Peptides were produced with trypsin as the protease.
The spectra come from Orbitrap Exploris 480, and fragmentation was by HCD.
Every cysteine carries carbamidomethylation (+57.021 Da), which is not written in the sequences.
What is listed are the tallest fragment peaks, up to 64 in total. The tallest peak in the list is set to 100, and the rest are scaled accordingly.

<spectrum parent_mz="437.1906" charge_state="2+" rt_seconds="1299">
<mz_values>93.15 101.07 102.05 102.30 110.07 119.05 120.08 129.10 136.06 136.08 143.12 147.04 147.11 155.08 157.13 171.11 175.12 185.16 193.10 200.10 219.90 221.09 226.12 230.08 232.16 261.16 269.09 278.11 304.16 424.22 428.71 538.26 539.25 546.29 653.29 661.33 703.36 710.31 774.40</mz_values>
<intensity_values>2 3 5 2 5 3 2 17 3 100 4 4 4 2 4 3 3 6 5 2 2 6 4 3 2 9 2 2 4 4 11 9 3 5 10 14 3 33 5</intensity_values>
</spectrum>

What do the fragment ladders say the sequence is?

The precursor appears at m/z 437.1906 with charge 2+; its neutral mass is 872.367 Da.

The y ladder begins at 19.018 (water plus a proton) and is read from the C-terminus:
y1 147.11: +128.09 = K
y2 261.16: +114.05 = N
y3 424.22: +163.06 = Y
y? 538.26: +114.04 = a mass that would fit N, or G + G
y? 653.29: +115.03 = D
y? 710.31: +57.02 = G
The whole peptide (MH+) lies 163.06 above the last y ion, matching Y

What the steps support is YGD[114.04 Da]YNK; they leave the rest open.

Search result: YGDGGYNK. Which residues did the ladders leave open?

The gap of 114.04 is GG, calculated 114.043.
The peptide's calculated mass is 872.366 Da.

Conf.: 0.98
Annotated peaks:
| m/z | ion |
|---|---|
| 129.10 | y1-H2O |
| 136.08 | immonium Y |
| 147.11 | y1 |
| 193.10 | a2 |
| 221.09 | b2 |
| 230.08 | internal GDG |
| 261.16 | y2 |
| 278.11 | internal YN |
| 424.22 | y3 |
| 538.26 | y5 |
| 653.29 | y6 |
| 710.31 | y7 |